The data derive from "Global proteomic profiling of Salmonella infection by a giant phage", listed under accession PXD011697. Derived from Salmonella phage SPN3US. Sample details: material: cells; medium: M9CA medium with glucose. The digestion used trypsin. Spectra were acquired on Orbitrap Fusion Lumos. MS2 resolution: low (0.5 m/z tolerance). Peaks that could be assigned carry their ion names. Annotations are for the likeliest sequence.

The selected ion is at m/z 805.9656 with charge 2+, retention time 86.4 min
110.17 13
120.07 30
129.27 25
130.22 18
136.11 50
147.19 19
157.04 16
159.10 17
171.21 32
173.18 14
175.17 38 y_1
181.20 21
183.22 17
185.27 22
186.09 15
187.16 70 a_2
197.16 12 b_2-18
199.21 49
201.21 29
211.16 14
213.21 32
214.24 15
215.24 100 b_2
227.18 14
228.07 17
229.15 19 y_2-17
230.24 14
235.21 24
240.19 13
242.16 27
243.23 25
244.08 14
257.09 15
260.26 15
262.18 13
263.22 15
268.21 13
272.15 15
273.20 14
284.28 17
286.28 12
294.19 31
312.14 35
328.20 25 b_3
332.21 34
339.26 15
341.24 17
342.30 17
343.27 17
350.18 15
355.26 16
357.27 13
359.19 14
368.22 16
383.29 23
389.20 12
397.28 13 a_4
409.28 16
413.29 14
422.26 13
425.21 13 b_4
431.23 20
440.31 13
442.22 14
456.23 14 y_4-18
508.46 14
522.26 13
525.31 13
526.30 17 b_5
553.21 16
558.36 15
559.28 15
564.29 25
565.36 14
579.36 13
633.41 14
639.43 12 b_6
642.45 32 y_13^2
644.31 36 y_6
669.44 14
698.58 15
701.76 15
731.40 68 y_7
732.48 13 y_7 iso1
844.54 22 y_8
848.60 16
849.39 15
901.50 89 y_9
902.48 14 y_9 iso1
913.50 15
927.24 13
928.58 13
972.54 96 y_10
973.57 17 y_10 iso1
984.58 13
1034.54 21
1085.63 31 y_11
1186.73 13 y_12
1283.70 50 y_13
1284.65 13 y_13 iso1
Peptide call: TLLPTIAGISGLNNAR [medium]; or TLLPTIAGLSGLNNAR [very low]
The sequence fits with Ile and with Leu.
Neutral mass: 1609.917 Da